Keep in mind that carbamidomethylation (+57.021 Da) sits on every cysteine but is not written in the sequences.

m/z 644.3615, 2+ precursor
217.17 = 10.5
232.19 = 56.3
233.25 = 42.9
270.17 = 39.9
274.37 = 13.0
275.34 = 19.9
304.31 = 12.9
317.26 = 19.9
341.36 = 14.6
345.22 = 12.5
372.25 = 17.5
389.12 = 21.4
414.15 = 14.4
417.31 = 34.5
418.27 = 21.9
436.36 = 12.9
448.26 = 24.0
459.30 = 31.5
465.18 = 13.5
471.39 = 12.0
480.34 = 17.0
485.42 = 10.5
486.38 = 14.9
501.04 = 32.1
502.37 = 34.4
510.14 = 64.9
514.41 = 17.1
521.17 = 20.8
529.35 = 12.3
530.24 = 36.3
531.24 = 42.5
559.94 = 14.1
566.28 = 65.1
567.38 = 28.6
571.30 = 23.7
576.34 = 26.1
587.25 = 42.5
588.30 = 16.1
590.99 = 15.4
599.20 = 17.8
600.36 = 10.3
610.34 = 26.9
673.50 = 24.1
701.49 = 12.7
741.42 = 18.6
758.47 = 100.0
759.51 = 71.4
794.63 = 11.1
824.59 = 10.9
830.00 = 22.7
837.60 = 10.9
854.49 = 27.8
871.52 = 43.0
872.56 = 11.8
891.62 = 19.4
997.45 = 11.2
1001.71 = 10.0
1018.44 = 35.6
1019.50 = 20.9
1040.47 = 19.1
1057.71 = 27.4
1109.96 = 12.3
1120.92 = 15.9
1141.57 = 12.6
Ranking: {"GVIFINGQNLGR": "very high"}
Mods: none
Elemental formula: C57H94N18O16
Precursor error: -0.8 ppm
Bond coverage: 8 of 11
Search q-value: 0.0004
Order not fixed by the main ion series: G1-V2, N6-G7, G11-R12
Ions assigned: 232.19 (y2), 270.17 (b3), 345.22 (y3), 417.31 (b4), 436.36 (y8++), 459.30 (y4), 502.37 (a5), 510.14 (y9++), 530.24 (b5), 566.28 (y10++), 587.25 (y5), 588.30 (y5 isotope), 701.49 (b7), 741.42 (y7-NH3), 758.47 (y7), 854.49 (y8-NH3), 871.52 (y8), 872.56 (y8 isotope), 1018.44 (y9), 1019.50 (y9 isotope)

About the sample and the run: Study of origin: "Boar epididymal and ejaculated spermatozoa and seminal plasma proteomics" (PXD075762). In terms of species, the sample is from Sus scrofa domesticus. The protease here was trypsin. Fragmentation was carried out by CID, with LTQ Orbitrap Velos as the instrument. Low-resolution MS/MS; allow 0.5 m/z on fragment masses.